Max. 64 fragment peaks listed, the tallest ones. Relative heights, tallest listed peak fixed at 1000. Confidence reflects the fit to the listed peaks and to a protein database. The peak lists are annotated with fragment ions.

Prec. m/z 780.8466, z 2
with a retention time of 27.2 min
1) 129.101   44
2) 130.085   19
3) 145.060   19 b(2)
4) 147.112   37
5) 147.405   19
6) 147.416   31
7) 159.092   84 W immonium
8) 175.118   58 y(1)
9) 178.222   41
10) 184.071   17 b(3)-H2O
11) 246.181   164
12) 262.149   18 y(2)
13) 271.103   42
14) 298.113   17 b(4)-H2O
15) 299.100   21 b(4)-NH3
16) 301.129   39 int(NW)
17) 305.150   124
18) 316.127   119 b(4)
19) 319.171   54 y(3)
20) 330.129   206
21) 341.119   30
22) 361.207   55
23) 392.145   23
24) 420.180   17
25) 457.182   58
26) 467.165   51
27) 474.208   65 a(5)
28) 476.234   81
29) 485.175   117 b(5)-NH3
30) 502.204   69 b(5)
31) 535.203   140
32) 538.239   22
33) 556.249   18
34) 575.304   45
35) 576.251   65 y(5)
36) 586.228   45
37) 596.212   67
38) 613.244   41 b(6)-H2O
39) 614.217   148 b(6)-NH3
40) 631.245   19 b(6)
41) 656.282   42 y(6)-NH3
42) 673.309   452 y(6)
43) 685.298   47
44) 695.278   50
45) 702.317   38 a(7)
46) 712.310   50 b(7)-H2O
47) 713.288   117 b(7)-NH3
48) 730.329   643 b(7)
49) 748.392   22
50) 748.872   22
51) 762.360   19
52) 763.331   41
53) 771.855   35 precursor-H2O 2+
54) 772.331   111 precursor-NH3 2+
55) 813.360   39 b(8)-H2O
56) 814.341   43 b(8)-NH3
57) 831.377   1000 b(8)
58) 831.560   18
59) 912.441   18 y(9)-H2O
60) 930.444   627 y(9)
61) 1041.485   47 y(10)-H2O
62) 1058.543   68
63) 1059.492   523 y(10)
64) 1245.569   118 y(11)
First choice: GSGNWEVTGPPC[+57.0215]GSR - very strong
Modifications: carbamidomethylation on C12 | Monoisotopic mass: 1559.6787 Da | Error: -0.0 ppm | Intensity explained: 75% | Cleavages seen: 11 of 14 | Stretches of unproven order: G1-S2, G3-N4, P11-C12

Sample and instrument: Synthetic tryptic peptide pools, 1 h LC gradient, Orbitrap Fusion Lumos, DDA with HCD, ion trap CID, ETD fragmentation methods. Conditions of this sample: run type: standard; material: synthetic tryptic peptide pool. Fragment ions were generated by HCD. Material: synthetic peptides.